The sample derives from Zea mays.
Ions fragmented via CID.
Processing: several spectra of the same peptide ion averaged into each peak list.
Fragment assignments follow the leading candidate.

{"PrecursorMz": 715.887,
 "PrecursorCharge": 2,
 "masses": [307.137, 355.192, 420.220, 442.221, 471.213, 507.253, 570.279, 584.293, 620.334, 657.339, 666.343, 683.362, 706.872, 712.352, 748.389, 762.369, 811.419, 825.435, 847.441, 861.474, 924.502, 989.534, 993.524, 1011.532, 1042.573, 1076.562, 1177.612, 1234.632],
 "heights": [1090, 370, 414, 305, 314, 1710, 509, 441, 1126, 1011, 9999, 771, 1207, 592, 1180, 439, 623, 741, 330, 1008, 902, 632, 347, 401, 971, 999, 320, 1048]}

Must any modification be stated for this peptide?
Yes, report carbamidomethylation on C12.

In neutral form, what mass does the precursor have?
In daltons, 1429.759, from (m/z − 1.00728) × 2.

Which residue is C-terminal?
It is lysine (K).

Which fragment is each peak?
y12++: 666.343
y4+: 507.253
prec-H2O++: 706.872
y6+: 748.389
y5+: 620.334
y2+: 307.137
y11+: 1234.632
y12-H2O++: 657.339
y7+: 861.474
y9+: 1076.562
b9+: 924.502
b7+: 683.362
y8+: 989.534
b8+: 811.419
b6+: 570.279
int. PGTSQL: 584.293
y3+: 420.220
b10+: 1011.532
b4+: 355.192
b10-H2O+: 993.524
y10+: 1177.612
int. PGTSQ: 471.213
b5+: 442.221

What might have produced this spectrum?
1. VPGTSQLQISLC[Carbamidomethyl]K (confidence 99%)

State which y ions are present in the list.
y2, y3, y4, y5, y6, y7, y8, y9, y10, y11 and y12.

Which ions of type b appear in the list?
b4, b5, b6, b7, b8, b9 and b10.